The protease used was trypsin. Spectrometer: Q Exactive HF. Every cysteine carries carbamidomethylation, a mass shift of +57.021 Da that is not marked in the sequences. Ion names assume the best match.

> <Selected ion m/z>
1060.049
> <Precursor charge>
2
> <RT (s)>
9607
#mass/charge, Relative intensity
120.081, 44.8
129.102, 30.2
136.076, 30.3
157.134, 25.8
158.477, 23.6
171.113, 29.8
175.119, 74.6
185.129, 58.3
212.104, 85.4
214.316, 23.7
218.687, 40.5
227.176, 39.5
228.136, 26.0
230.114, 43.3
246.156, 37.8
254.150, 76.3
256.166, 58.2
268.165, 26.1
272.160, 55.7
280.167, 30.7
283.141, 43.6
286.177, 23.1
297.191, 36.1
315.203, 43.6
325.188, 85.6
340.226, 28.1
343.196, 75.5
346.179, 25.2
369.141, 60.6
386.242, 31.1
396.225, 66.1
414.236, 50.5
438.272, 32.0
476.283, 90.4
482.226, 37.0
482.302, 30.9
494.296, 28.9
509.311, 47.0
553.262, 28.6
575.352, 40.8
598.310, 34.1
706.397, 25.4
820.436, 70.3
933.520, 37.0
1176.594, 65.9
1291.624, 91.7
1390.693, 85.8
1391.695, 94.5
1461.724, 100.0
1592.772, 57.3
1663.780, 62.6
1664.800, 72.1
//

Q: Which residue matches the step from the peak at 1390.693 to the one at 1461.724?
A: The distance between the peaks is 71.031, which fits the residue mass of alanine (A), 71.037.

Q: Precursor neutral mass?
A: Computed: 2118.083 Da. Method: (m/z − 1.00728) × 2.

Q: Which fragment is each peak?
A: 157.134 = internal AL-CO, 171.113 = b(2), 175.119 = y(1), 185.129 = internal AL, 212.104 = internal GTA-H2O, 228.136 = internal IN, 230.114 = internal GTA, 254.150 = b(3)-H2O, 256.166 = internal ALA, 268.165 = internal TAL-H2O, 272.160 = b(3), 286.177 = internal TAL, 315.203 = a(4), 325.188 = b(4)-H2O, 343.196 = b(4), 438.272 = b(5)-H2O, 476.283 = y(4), 509.311 = b(6)-H2O, 575.352 = y(5), 706.397 = y(6), 820.436 = y(7), 933.520 = y(8), 1176.594 = y(10), 1291.624 = y(11), 1390.693 = y(12), 1391.695 = y(12) M+1, 1461.724 = y(13), 1592.772 = y(14)

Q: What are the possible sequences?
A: LGTALAMAVDNEINMVSLTR (confident, 99%)

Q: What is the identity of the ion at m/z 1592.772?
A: The identity of the m/z 1592.772 peak is y(14): the last 14 residues (MAVDNEINMVSLTR), charge 1+.